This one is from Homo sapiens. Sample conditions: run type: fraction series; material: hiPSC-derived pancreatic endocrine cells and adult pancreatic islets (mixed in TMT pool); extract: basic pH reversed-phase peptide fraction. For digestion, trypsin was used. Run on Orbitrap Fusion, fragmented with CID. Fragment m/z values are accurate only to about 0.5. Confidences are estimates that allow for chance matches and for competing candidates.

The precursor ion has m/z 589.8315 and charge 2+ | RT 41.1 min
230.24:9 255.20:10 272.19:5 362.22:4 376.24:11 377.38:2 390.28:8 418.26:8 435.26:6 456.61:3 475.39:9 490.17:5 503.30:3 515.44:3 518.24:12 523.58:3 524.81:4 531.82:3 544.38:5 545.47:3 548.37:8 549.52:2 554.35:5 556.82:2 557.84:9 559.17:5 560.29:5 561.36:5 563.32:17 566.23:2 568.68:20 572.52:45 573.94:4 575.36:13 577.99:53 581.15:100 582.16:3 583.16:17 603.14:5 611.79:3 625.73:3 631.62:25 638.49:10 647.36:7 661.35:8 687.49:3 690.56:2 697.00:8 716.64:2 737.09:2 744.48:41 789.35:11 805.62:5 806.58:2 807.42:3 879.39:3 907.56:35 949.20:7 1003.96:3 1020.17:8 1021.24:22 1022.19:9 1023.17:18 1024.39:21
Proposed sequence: (tmt)-C(cam)QIIYPR
Probability: 98%
Modifications: a TMT 6/10/11-plex tag on the N-terminus and carbamidomethylation on C1 | Formula: C50[13C]4H88N13[15N]O13S | Mass error: +0.3 ppm | Explained intensity: 34% | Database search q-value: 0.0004 | Taxon: Homo sapiens | Order not fixed by the main ion series: P6-R7
Assignments:
  581.15 parent-H2O++
  744.48 b4
  907.56 b5
  518.24 b2
  255.20 y2-NH3
  390.28 b1
  548.37 y4
  418.26 y3-NH3
  435.26 y3
  272.19 y2
  362.22 a1
  549.52 y4 13C